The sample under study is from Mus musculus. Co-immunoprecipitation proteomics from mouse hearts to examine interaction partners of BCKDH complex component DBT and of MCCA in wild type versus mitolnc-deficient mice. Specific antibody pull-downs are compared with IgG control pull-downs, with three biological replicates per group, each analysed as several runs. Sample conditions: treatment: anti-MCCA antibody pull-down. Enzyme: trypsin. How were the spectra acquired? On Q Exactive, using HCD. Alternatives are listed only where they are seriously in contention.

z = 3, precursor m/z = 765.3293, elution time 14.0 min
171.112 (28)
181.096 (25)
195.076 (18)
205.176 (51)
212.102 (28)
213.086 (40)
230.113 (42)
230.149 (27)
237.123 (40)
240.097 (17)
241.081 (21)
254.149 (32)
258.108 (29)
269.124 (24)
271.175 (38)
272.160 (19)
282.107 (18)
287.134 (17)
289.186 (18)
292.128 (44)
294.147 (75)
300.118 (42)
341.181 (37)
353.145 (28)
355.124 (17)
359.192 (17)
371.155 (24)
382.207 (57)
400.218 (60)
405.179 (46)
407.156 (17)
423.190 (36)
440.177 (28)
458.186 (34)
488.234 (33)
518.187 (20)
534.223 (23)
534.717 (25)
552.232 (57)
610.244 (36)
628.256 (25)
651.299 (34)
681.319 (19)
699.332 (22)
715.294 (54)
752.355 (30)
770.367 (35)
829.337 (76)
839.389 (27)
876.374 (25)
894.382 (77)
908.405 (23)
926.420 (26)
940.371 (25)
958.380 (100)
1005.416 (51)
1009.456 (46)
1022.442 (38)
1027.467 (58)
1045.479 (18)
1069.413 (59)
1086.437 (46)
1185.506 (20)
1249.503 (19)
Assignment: LGTQPDSASSTYQENYEQ[+0.9840]M[+15.9949]K
Estimated confidence: 0.99
Runners-up: nothing close
Mods: deamidation on Q18 and oxidation on M19 | Formula: C95H144N24O40S | Backbone bonds with an ion: 13 of 19 | Source protein: Methylcrotonoyl-CoA carboxylase beta chain, mitochondrial (Mccc2, Q3ULD5) | Protein positions: 31-50 | Protein's organism: Mus musculus | Neutral mass: 2292.966 Da | Stretches of unproven order: L1-G2, P5-S7, S9-T11, M19-K20
Annotation: 171.112 [b2], 212.102 [internal TQ-H2O], 213.086 [internal PD], 230.113 [internal TQ], 230.149 [y2-CH4SO], 240.097 [internal QE-H2O], 254.149 [b3-H2O], 258.108 [internal QE], 269.124 [internal GTQ-H2O], 272.160 [b3], 282.107 [internal PDS-H2O], 287.134 [internal GTQ], 292.128 [internal YQ], 294.147 [y2], 300.118 [internal PDS], 359.192 [y3-CH4SO], 371.155 [internal PDSA], 382.207 [b4-H2O], 400.218 [b4], 405.179 [y3-H2O], 407.156 [internal ENY], 423.190 [y3], 458.186 [internal PDSAS], 488.234 [y4-CH4SO], 534.223 [y4-H2O], 534.717 [y8-H2O²⁺], 552.232 [y4], 651.299 [y5-CH4SO], 681.319 [b7-H2O], 699.332 [b7], 715.294 [y5], 752.355 [b8-H2O], 770.367 [b8], 829.337 [y6], 839.389 [b9-H2O], 894.382 [y7-CH4SO], 926.420 [b10-H2O], 940.371 [y7-H2O], 958.380 [y7], 1022.442 [y8-CH4SO], 1027.467 [b11-H2O], 1045.479 [b11], 1069.413 [y8-NH3], 1086.437 [y8], 1185.506 [y9-CH4SO], 1249.503 [y9]